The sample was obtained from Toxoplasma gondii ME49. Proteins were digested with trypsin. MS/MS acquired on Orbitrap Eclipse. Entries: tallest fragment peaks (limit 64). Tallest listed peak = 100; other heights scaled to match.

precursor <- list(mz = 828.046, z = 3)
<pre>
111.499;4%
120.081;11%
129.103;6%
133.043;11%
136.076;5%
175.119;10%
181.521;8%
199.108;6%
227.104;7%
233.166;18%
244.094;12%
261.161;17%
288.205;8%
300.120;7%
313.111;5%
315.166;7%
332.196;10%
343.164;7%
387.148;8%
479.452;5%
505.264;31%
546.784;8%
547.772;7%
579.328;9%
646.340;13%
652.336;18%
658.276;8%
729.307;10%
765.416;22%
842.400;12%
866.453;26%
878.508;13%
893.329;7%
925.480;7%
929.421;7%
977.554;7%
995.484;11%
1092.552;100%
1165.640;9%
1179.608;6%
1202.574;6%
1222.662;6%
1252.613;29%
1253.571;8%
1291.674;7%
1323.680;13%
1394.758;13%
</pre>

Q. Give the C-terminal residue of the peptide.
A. R = arginine.

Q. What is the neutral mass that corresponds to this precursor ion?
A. Mass (neutral) 2481.116 Da, computed as (m/z − 1.00728) × 3.

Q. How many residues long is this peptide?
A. 22 amino acid residues.

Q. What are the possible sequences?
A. {"AGDVDEAALSETAC(cam)PETWYQLR": "99%"}

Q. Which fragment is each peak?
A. 133.043: Imm-C(cam); 136.076: Imm-Y; 175.119: y(1)+; 199.108: internal PE-CO; 227.104: internal PE; 244.094: b(3)+; 288.205: y(2)+; 315.166: a(4)+; 343.164: b(4)+; 546.784: y(8)++; 579.328: y(4)+; 658.276: b(7)+; 729.307: b(8)+; 765.416: y(5)+; 842.400: b(9)+; 866.453: y(6)+; 929.421: b(10)+; 995.484: y(7)+; 1092.552: y(8)+

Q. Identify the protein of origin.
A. Bacterial alpha-2-macroglobulin MG10 domain-containing protein (TGME49_215910, A0A125YHY7), residues 1114 to 1135.

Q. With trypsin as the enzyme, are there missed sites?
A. Zero missed sites.

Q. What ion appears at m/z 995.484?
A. mz=995.484; ion=y(7)+; description=the last 7 residues (ETWYQLR), charge 1+

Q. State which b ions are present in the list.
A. b3, b4, b7, b8, b9 and b10.